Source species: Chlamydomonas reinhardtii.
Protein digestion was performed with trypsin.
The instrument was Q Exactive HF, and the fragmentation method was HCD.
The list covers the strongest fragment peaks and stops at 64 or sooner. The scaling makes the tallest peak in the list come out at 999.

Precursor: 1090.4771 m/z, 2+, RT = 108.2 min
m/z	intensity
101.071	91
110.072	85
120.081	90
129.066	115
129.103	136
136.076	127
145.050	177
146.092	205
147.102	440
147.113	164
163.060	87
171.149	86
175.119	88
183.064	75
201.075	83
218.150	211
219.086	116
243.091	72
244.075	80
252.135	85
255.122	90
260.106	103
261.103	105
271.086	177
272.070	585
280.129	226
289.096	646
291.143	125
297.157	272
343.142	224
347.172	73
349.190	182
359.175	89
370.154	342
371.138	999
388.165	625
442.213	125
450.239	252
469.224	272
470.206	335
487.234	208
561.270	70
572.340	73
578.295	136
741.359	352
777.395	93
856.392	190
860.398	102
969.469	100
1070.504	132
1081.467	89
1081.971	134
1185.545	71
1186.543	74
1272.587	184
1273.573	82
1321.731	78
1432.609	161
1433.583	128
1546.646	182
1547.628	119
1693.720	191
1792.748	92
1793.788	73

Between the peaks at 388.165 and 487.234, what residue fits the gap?
Measured gap 99.069 versus residue mass 99.068: a match to valine (V).

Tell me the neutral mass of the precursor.
Taking the proton mass 1.00728 off the m/z and then multiplying by 2 gives 2178.940 Da.

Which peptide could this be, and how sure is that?
- QC[+57.0215]VVFNC[+57.0215]SDTLDYQTMAK 0.99

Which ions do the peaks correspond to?
101.071 a1, 120.081 F immonium, 129.103 y1-H2O, 136.076 Y immonium, 147.113 y1, 218.150 y2, 260.106 int(C[+57.0215]V), 261.103 a2, 271.086 b2-H2O, 272.070 b2-NH3, 289.096 b2, 349.190 y3, 359.175 int(C[+57.0215]VV), 370.154 b3-H2O, 371.138 b3-NH3, 388.165 b3, 450.239 y4, 469.224 b4-H2O, 470.206 b4-NH3, 487.234 b4, 561.270 y5-NH3, 578.295 y5, 741.359 y6, 856.392 y7, 969.469 y8, 1081.467 prec-H2O²⁺, 1081.971 prec-NH3²⁺, 1185.545 y10, 1186.543 y10 iso1, 1272.587 y11, 1432.609 y12, 1546.646 y13, 1693.720 y14